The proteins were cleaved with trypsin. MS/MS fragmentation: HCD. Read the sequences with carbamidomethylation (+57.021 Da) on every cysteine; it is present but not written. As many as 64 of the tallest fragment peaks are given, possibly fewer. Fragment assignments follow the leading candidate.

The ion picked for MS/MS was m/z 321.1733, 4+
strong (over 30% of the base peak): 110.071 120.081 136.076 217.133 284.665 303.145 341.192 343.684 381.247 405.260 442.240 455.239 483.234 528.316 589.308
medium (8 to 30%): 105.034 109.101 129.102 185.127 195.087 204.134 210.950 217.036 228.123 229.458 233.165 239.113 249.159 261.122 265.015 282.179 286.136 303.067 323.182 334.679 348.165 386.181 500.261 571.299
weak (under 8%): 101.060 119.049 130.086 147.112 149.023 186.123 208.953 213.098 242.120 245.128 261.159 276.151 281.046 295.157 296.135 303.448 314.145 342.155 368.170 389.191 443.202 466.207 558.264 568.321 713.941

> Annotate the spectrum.
110.071 (imm H) | 120.081 (imm F) | 129.102 (y1-H2O) | 130.086 (y1-NH3) | 136.076 (imm Y) | 147.112 (y1) | 186.123 (y2-H2O) | 195.087 (HG internal) | 204.134 (y2) | 217.133 (PF-CO internal) | 229.458 (y6+++) | 239.113 (TH internal) | 242.120 (b3++) | 245.128 (PF internal) | 295.157 (y5++) | 296.135 (THG internal) | 303.145 (b2-NH3) | 323.182 (y3-H2O) | 334.679 (y6-H2O++) | 341.192 (y3) | 343.684 (y6++) | 368.170 (FTH-H2O internal) | 386.181 (FTH internal) | 442.240 (y4) | 443.202 (FTHG internal) | 455.239 (a3) | 466.207 (b3-NH3) | 483.234 (b3) | 571.299 (y5-H2O) | 589.308 (y5)

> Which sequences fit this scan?
YRYIPFTHGK
Certainty: near certain

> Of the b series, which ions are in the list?
b3.